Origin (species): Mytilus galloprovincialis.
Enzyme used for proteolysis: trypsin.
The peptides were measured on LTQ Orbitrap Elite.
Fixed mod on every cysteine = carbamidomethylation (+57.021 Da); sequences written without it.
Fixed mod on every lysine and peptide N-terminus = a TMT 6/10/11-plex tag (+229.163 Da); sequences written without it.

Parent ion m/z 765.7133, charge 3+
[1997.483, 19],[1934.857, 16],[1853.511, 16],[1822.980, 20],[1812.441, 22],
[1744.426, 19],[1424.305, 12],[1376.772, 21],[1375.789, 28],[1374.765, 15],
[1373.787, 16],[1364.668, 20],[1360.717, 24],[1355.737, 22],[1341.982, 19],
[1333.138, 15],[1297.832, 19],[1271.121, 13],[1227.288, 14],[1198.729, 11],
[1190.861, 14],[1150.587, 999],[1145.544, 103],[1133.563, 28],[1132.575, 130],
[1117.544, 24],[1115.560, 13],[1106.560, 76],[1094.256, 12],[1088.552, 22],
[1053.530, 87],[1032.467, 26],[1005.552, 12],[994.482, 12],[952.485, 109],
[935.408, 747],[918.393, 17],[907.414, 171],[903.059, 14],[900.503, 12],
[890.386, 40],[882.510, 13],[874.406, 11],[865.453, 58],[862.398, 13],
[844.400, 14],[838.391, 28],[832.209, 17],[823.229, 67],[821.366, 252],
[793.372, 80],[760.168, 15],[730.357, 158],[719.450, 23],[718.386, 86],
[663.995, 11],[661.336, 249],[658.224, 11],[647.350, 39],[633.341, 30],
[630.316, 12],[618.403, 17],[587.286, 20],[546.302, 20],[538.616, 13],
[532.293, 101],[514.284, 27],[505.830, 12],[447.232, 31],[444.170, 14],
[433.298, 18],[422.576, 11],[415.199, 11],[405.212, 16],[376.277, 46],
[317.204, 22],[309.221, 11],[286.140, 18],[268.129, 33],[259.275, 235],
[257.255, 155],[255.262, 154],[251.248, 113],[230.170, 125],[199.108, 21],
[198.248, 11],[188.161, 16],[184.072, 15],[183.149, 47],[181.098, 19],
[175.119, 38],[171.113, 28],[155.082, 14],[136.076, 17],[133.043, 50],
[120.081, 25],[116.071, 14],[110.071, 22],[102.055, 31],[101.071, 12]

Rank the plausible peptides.
SQSECNPLPTSFATVGSQR, 0.99

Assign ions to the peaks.
1150.587 y11+, 935.408 b6+, 821.366 b5+, 661.336 b4+, 907.414 a6+, 1132.575 y11-H2O+, 230.170 tag ion, 952.485 y9+, 1145.544 b8+, 532.293 b3+, 1053.530 y10+, 718.386 y7+, 793.372 a5+, 865.453 y8+, 133.043 immonium C(cam), 647.350 y6+, 175.119 y1+, 268.129 PTS-H2O internal, 447.232 y4+, 102.055 immonium E, 633.341 a4+, 1133.563 y11-NH3+, 171.113 PT-CO internal, 514.284 b3-H2O+, 1032.467 b7+, 120.081 immonium F, 1117.544 a8+, 1360.717 y13+, 317.204 b1+, 199.108 PT internal, 546.302 y5+, 181.098 PT-H2O internal, 286.140 PTS internal, 918.393 b6-NH3+, 101.071 immonium Q, 630.316 y6-NH3+

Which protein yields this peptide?
Uncharacterized protein (MGAL_10B020783, A0A8B6FSK2), residues 153 to 171; number of other genes with the same peptide: 1.

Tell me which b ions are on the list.
b1, b3, b4, b5, b6, b7 and b8.

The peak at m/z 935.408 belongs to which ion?
Peak at m/z 935.408, assigned b6+: the first 6 residues (SQSECN), charge 1+.